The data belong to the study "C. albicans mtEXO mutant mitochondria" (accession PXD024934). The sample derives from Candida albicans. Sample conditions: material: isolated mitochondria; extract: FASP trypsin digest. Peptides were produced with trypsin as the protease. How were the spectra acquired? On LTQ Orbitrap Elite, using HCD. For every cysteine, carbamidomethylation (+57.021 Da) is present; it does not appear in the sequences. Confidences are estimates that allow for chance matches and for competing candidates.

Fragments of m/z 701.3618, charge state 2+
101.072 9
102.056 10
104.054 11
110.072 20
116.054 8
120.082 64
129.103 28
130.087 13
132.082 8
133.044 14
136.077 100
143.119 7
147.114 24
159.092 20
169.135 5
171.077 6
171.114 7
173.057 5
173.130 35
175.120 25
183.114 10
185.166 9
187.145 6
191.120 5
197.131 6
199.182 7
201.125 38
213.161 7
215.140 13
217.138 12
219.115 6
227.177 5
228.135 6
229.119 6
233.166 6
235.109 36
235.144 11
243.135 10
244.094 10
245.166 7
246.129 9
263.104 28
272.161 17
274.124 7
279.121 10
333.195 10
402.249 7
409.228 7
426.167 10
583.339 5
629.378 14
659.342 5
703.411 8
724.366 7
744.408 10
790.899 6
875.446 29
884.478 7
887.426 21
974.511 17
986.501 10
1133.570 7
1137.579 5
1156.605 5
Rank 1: ISSTEGFYALWK
Chance of being right: 0.90
Also possible: n/a
Modifications: none | Elemental formula: C67H96N14O19 | Theoretical neutral mass: 1400.6976 Da | Bond coverage: 4 of 11 | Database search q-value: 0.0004 | Protein's organism: Candida albicans
Labelled peaks: E immonium = 102.056, F immonium = 120.082, y1-H2O = 129.103, y1-NH3 = 130.087, Y immonium = 136.077, y1 = 147.114, W immonium = 159.092, a2 = 173.130, b2-H2O = 183.114, b2 = 201.125, y2 = 333.195, y7 = 884.478